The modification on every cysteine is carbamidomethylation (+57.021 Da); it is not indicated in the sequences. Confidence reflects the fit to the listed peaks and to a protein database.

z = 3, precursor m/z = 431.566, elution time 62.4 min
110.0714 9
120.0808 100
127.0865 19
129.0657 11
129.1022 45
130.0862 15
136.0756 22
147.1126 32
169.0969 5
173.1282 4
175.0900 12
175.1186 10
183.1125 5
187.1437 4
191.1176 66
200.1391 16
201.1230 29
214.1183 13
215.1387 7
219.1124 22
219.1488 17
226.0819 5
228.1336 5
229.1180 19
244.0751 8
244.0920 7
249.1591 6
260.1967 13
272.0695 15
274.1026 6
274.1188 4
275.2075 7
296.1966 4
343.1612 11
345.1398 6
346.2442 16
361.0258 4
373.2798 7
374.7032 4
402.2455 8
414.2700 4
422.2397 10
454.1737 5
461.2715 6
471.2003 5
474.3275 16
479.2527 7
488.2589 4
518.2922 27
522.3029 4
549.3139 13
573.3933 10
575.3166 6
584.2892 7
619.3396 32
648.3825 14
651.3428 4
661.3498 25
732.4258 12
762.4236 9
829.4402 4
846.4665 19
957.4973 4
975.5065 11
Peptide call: AFVENLTGDAKK
Match confidence: near certain, 99%
Elemental formula: C57H93N15O19
Calculated monoisotopic mass: 1291.6772 Da
Share of listed intensity explained: 62%
Precursor neutral mass: 1291.676 Da
Ion assignments:
y1 147.1126
y2 275.2075
y3 346.2442
y4 461.2715
y5 518.2922
y6 619.3396
y7 732.4258
y8 846.4665
y9 975.5065
y9++ 488.2589
b2 219.1124
y1-H2O 129.1022
y1-NH3 130.0862
y8-NH3 829.4402
y9-H2O 957.4973
y9-H2O++ 479.2527
a2 191.1176
LT-CO internal 187.1437
AK internal 200.1391
VE-CO internal 201.1230
LT internal 215.1387
EN-H2O internal 226.0819
NL internal 228.1336
VE internal 229.1180
EN internal 244.0920
TGD internal 274.1026
VEN internal 343.1612
TGDA internal 345.1398
Imm-F 120.0808

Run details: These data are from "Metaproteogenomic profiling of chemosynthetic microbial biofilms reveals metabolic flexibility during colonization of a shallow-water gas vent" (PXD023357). Experimental condition: organism: microbial mat metagenome (Epsilon- and Gammaproteobacteria); material: filamentous microbial biofilm; setting: shallow-water marine gas vent, about 3 m depth; extract: total protein, Laemmli buffer and urea, in-gel trypsin digest; method: label-free nanoLC-MS/MS, C18, Q Exactive HF, data-dependent acquisition. The proteins underwent trypsin digestion.